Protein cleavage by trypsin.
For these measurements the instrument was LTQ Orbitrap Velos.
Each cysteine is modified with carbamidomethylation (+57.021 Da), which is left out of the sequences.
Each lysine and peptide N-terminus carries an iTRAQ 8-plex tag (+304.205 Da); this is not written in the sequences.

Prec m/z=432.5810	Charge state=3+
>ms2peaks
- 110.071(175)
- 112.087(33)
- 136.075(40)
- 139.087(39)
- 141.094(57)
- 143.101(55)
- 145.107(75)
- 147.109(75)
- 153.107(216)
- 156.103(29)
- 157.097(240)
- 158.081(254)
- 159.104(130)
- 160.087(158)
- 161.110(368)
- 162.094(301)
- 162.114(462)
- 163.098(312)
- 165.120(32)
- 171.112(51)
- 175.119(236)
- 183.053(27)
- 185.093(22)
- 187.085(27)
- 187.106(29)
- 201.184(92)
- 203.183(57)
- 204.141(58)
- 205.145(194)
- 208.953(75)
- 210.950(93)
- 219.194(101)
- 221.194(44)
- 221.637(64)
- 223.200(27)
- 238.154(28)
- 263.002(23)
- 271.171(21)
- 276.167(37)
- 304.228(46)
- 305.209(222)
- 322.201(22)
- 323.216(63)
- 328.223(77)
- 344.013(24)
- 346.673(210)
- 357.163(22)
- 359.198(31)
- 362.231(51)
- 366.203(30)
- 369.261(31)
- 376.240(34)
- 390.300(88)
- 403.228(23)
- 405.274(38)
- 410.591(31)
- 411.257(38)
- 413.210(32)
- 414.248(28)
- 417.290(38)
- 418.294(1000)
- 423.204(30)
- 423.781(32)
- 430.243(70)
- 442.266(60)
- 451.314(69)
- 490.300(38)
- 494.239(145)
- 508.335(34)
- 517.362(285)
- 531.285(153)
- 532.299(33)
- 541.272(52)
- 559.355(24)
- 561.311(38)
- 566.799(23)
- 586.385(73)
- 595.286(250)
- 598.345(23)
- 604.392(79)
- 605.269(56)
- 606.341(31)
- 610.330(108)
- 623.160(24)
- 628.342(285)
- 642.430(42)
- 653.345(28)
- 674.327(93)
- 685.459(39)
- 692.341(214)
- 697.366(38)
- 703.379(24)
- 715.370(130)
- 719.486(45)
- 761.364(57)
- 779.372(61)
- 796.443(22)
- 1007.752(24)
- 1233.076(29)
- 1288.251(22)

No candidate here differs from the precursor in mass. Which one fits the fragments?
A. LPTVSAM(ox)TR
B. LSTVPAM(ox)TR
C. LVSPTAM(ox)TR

C, sequence LVSPTAM(ox)TR.

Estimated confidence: 99%
Peak identities: 112.087 (immonium R-NH3) | 175.119 (y1) | 276.167 (y2) | 346.673 (y6++) | 390.300 (a1) | 418.294 (b1) | 423.204 (y3) | 430.243 (y4-CH4SO) | 494.239 (y4) | 517.362 (b2) | 531.285 (y5-CH4SO) | 586.385 (b3-H2O) | 595.286 (y5) | 604.392 (b3) | 628.342 (y6-CH4SO) | 674.327 (y6-H2O) | 692.341 (y6) | 715.370 (y7-CH4SO) | 761.364 (y7-H2O) | 779.372 (y7)